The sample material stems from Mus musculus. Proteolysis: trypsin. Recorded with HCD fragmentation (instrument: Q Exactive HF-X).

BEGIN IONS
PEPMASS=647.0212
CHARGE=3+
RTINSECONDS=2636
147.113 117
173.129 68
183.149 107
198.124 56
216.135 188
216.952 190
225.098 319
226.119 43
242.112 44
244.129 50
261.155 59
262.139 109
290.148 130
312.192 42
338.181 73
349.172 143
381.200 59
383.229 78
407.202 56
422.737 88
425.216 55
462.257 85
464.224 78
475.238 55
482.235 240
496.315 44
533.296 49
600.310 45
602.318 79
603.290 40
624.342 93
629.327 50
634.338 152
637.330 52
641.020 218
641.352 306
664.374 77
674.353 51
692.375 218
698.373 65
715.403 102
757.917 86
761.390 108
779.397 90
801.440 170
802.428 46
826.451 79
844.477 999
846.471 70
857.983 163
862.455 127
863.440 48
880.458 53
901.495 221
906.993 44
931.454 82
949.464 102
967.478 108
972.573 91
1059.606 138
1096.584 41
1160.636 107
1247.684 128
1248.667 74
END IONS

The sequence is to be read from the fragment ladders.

Precursor m/z 647.0212, charge 3+, neutral mass 1938.042 Da.

y series, C-terminal end first, starting from the mass of water plus a proton (19.018):
y1 147.113: +128.095 = K
y2 262.139: +115.026 = D
y3 349.172: +87.033 = S
y4 462.257: +113.085 = L/I
y5 533.296: +71.039 = A
y6 634.338: +101.042 = T
y8 844.477: +210.139 = a mass that would fit L/I + P
y9 972.573: +128.096 = K
y10 1059.606: +87.033 = S
y11 1160.636: +101.030 = T
y12 1247.684: +87.048 = S
Last y ion to MH+: 691.37 = an unresolved gap

b fragments, read from the N-terminus, starting with one proton (1.007):
b2 225.098: +224.091 = a mass that would fit H + S
b3 338.181: +113.083 = L/I
b4 425.216: +87.035 = S
b5 482.235: +57.019 = G
b7 692.375: +210.140 = a mass that would fit L/I + P
b8 779.397: +87.022 = S
b9 880.458: +101.061 = T
b10 967.478: +87.020 = S

Sequence with mass gaps: <224.091>LSG<210.140>STSK<210.139>TALSDK. Mass does not tell L from I, so L stands for either.

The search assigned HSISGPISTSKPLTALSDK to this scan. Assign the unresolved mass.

224.091 = HS (calculated 224.091)
210.140 = PI (calculated 210.137)
210.139 = PL (calculated 210.137)
Whole peptide: calculated 1938.042 Da, measured 1938.042.

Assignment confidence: 0.99
Assignments: 147.113 is y1+ | 262.139 is y2+ | 349.172 is y3+ | 462.257 is y4+ | 533.296 is y5+ | 634.338 is y6+ | 844.477 is y8+ | 422.737 is y8++ | 972.573 is y9+ | 1059.606 is y10+ | 1160.636 is y11+ | 1247.684 is y12+ | 624.342 is y12++ | 757.917 is y15++ | 801.440 is y16++ | 857.983 is y17++ | 901.495 is y18++ | 225.098 is b2+ | 338.181 is b3+ | 425.216 is b4+ | 482.235 is b5+ | 290.148 is b6++ | 692.375 is b7+ | 779.397 is b8+ | 880.458 is b9+ | 967.478 is b10+ | 244.129 is y2-H2O+ | 826.451 is y8-H2O+ | 407.202 is b4-H2O+ | 464.224 is b5-H2O+ | 674.353 is b7-H2O+ | 761.390 is b8-H2O+ | 381.200 is b8-H2O++ | 862.455 is b9-H2O+ | 949.464 is b10-H2O+ | 475.238 is b10-H2O++ | 664.374 is a7+ | 641.020 is precursor-H2O+++ | 641.352 is precursor-NH3+++ | 198.124 is internal SK-H2O | 216.135 is internal SK | 242.112 is internal SGP | 312.192 is internal PLT | 383.229 is internal PLTA | 496.315 is internal PLTAL